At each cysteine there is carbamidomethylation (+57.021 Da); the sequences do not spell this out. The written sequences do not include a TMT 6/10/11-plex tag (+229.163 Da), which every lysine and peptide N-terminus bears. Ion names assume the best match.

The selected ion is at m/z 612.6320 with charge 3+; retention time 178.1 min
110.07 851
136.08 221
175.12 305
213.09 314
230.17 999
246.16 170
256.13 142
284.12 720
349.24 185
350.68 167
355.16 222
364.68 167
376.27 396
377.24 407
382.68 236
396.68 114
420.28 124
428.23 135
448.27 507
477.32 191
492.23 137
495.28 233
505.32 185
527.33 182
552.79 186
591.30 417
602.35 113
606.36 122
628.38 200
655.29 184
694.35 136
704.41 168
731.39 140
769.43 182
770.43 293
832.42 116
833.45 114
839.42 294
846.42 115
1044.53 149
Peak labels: [(175.12, "y1 +R"), (246.16, "y2 +A"), (527.33, "y5 +PAL"), (628.38, "y6 +T"), (1044.53, "y10"), (591.30, "y11^2 +H"), (492.23, "b2 +DM[+15.9949]"), (655.29, "b3 +Y"), (396.68, "b4^2 +H"), (428.23, "b2-CH4SO"), (110.07, "immonium H"), (136.08, "immonium Y"), (230.17, "intact tag")]
Top hit: DM[+15.9949]YHAETDTPALAR
P(correct): 0.99
Alternatives: none in contention
Modifications: oxidation on M2
Calculated mass: 1834.8723 Da
Precursor error: +1.0 ppm
Explained intensity: 40%
Bonds covered: 7 of 13
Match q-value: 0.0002
Taxon: Chlamydomonas reinhardtii
Neutral mass: 1834.874 Da
Stretches of unproven order: D1-M2, A5-D8, P10-L12
Likely interfering peptide: FAPGEDREAQEK [z=3] - y1 376.27, b2 448.27, y2 505.32, b4 602.35, y4 704.41, b5 731.39, y5 833.45, b6 846.42

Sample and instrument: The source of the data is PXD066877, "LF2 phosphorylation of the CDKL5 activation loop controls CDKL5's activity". Organism: Chlamydomonas reinhardtii. The sample: method: TMT 6-plex, Q Exactive Plus. Digestion enzyme: trypsin. The data were collected using HCD fragmentation.